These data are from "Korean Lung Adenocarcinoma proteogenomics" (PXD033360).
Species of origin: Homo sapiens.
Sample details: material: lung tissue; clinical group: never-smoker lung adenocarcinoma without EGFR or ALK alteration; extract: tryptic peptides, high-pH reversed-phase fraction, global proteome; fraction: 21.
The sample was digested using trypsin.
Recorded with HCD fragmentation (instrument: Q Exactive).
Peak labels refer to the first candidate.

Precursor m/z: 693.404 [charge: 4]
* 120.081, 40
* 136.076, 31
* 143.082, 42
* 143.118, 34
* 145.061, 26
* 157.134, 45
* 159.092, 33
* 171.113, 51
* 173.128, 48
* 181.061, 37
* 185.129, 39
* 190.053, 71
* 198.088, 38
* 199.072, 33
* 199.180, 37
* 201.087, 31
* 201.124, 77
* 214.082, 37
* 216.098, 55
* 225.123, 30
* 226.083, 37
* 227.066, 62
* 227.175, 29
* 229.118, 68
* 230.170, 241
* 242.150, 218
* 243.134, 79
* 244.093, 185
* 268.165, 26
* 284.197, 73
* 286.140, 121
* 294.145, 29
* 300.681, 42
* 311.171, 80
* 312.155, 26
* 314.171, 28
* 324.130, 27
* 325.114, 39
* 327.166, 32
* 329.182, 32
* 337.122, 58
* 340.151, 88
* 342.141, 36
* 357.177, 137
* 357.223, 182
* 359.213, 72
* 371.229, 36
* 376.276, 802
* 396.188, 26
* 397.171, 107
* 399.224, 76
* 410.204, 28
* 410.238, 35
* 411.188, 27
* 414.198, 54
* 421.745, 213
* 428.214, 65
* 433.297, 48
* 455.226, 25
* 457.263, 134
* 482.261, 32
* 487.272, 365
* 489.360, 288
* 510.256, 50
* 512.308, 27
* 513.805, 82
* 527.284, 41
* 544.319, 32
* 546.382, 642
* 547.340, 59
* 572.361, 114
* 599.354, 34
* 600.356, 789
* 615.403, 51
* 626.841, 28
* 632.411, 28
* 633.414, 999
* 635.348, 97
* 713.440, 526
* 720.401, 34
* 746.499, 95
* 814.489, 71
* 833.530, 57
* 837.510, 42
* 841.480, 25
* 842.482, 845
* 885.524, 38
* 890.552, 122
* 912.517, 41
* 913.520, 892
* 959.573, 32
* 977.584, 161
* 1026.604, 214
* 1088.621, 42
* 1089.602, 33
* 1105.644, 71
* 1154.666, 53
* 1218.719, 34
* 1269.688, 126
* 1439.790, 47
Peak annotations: int(LG-CO) (143.118); int(SG) (145.061); int(AL-CO) (157.134); int(LG) (171.113); int(SI-CO) (173.128); int(AL) (185.129); int(QS-H2O) (198.088); int(LL-CO) (199.180); int(EA) (201.087); int(SI) (201.124); int(QS) (216.098); int(LE-H2O) (225.123); int(LL) (227.175); int(DL) (229.118); tag ion (230.170); int(QL) (242.150); int(LE) (243.134); int(QD) (244.093); int(LGL) (284.197); int(DLG) (286.140); int(LQS-H2O) (311.171); int(LEA) (314.171); int(LQS) (329.182); int(LQD) (357.177); b1 (359.213); int(ISGL) (371.229); y1 (376.276); int(DLGL) (399.224); int(QDLG) (414.198); int(ALQD) (428.214); b2 (487.272); y2 (489.360); y9-H2O++ (544.319); y3 (546.382); a3 (572.361); b3 (600.356); y4-H2O (615.403); y4 (633.414); b4 (713.440); y5 (746.499); a5 (814.489); y6 (833.530); b5 (842.482); a6 (885.524); y7 (890.552); b6 (913.520); y8-H2O (959.573); y8 (977.584); b7 (1026.604); y9-NH3 (1088.621); y9 (1105.644); b8 (1154.666); y10 (1218.719); b9 (1269.688); b11 (1439.790)
Interpretation: (+229.16)-EQLLEALQDLGLLQSGSISGLK(+229.16)
Confidence: 99%
Mods: a TMT 6/10/11-plex tag on the N-terminus and a TMT 6/10/11-plex tag on K22; Elemental formula: C117[13C]8H214N28[15N]2O39; Monoisotopic mass: 2769.5894 Da; Explained intensity: 81%; Cleavages seen: 20 of 21; Source protein: U8 snoRNA-decapping enzyme (NUDT16, Q96DE0); Taxon: Homo sapiens